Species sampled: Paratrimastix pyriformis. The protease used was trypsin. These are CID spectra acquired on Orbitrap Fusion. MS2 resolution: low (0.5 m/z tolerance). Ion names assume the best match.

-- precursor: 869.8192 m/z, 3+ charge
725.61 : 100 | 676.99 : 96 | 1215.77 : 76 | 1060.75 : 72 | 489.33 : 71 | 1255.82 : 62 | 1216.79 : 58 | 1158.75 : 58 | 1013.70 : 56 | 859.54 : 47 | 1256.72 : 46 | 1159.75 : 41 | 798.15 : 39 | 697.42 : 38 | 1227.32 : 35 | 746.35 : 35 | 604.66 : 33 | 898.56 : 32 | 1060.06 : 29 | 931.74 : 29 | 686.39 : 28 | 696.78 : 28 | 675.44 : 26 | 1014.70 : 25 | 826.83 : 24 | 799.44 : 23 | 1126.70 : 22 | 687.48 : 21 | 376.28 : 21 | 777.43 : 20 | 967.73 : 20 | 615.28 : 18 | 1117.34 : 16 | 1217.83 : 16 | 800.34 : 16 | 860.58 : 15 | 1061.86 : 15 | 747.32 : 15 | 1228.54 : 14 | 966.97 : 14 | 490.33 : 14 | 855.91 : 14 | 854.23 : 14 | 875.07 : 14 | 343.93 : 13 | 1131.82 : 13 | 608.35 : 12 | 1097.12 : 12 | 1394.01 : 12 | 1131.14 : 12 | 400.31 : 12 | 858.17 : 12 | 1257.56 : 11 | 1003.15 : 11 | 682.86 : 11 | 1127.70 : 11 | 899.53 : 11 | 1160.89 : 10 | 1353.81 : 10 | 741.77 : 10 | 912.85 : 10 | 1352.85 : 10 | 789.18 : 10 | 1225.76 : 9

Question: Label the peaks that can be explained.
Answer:
376.28  y_1 +K[+229.1629]
489.33  y_2 +L
604.66  y_3 +D
675.44  y_4 +A
746.35  y_5 +A
859.54  y_6 +L
1158.75  y_9 +PSD
1215.77  y_10 +G
608.35  y_10^2
1352.85  y_11 +H
676.99  y_11^2
741.77  y_12^2 +E
798.15  y_13^2 +L
855.91  y_14^2 +D
615.28  b_4
686.39  b_5 +A
799.44  b_6 +L
898.56  b_7 +V
1013.70  b_8 +D
1126.70  b_9 +L
1255.82  b_10 +E
696.78  b_11^2 +H
725.61  b_12^2 +G
875.07  b_15^2 +PSD
931.74  b_16^2 +L
966.97  b_17^2 +A
1060.06  b_19^2 +AD
490.33  y_2 M+1
747.32  y_5 M+1
860.58  y_6 M+1
899.53  b_7 M+1
1014.70  b_8 M+1
1127.70  b_9 M+1
1159.75  y_9 M+1
1216.79  y_10 M+1
1256.72  b_10 M+1

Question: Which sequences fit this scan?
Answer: [+229.1629]-SVAQALVDLEHGPSDLAADLK[+229.1629]
ID confidence: 0.99

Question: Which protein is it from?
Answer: 40S ribosomal protein S7 (PAPYR_4824, A0ABQ8UJ93), residues 22 to 42.

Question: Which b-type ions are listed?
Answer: b4, b5, b6, b7, b8, b9, b10, b11, b12, b15, b16, b17 and b19.